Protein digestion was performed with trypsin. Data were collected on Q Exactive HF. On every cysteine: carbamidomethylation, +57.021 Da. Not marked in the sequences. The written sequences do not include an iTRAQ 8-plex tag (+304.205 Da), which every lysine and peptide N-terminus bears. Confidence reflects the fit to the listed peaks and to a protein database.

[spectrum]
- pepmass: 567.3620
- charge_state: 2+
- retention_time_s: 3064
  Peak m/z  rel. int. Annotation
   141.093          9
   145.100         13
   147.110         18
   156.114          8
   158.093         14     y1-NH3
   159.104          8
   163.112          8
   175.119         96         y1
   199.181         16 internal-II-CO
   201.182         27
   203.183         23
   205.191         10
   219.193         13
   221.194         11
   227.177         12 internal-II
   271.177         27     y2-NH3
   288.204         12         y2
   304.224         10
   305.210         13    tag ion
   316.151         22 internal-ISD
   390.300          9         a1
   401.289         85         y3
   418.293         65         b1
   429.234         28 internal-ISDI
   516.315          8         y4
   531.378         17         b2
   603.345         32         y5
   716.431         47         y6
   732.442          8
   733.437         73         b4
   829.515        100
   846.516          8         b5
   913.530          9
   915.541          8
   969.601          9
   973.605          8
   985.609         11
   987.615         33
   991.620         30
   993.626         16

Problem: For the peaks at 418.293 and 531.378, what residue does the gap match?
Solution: Difference 113.085, in line with leucine or isoleucine (L/I) (residue mass 113.084).

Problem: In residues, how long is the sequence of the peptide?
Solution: The peptide has 7 residues.

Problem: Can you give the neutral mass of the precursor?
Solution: 1132.709 Da; that is (m/z − 1.00728) times 2.

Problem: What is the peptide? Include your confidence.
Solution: LISDIIR
How sure: probable, 95%

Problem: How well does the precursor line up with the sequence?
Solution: The calculated value is m/z 567.3634, and the resulting error is -2.5 ppm.

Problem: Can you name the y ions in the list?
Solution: y1, y2, y3, y4, y5 and y6.

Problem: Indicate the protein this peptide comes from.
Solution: Glycerol-3-phosphate dehydrogenase [NAD(+)] (A0A8C2S7D7), residues 156 to 162; number of other genes with the same peptide: 5.